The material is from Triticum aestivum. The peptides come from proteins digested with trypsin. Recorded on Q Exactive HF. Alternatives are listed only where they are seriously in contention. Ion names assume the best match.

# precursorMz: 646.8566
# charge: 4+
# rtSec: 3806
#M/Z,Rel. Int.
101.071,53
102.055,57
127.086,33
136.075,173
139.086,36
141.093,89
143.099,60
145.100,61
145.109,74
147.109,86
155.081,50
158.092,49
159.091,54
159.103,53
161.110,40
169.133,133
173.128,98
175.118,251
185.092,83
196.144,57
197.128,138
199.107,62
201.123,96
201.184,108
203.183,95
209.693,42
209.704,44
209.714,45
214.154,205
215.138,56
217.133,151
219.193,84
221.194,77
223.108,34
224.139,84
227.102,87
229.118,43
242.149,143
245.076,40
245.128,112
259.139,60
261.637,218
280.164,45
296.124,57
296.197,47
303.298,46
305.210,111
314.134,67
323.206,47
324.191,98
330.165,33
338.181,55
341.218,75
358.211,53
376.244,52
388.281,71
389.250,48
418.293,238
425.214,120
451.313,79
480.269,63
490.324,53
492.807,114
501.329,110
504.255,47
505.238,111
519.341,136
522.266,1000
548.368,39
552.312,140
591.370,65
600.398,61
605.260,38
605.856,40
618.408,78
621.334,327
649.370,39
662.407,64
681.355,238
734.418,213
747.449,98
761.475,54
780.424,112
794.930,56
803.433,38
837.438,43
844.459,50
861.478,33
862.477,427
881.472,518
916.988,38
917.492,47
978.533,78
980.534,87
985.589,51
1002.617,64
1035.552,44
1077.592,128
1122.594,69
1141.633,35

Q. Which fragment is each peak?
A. 175.118 = y1 +R, 338.181 = y2 +Y, 425.214 = y3 +S, 522.266 = y4 +P, 261.637 = y4^2, 621.334 = y5 +V, 734.418 = y6 +L, 978.533 = y8 +PF, 1035.552 = y9 +G, 1122.594 = y10 +S, 242.149 = b2 +QL, 341.218 = b3 +V, 1002.617 = b7, 158.092 = y1-NH3, 504.255 = y4-H2O, 505.238 = y4-NH3, 224.139 = b2-H2O, 323.206 = b3-H2O, 324.191 = b3-NH3, 552.312 = b6-H2O, 985.589 = b7-NH3, 492.807 = b7-H2O^2, 605.856 = b9-H2O^2, 649.370 = b10-H2O^2, 794.930 = b13-H2O^2, 916.988 = b15-H2O^2, 917.492 = b15-NH3^2, 101.071 = a1, 214.154 = a2, 127.086 = internal GP-CO, 155.081 = internal GP, 169.133 = internal VP-CO, 185.092 = internal PS, 197.128 = internal VP, 199.107 = internal PE-CO, 217.133 = internal PF-CO, 227.102 = internal PE, 245.128 = internal PF, 296.124 = internal PES-H2O, 314.134 = internal PES, 358.211 = internal PFL, 662.407 = internal ATGK[+304.2054], 102.055 = imm E, 136.075 = imm Y, 305.210 = whole tag

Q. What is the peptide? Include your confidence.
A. QLVATGK[+304.2054]PESFSGPFLVPSYR
Match confidence: 99%
Alternatives: -

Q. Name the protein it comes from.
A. 33 kDa subunit of oxygen evolving system of photosystem II (CAMPLR22A2D_LOCUS2439, A0A9R1J1K1), residues 215 to 235 (shared; other genes: 2).

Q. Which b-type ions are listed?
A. b2, b3 and b7.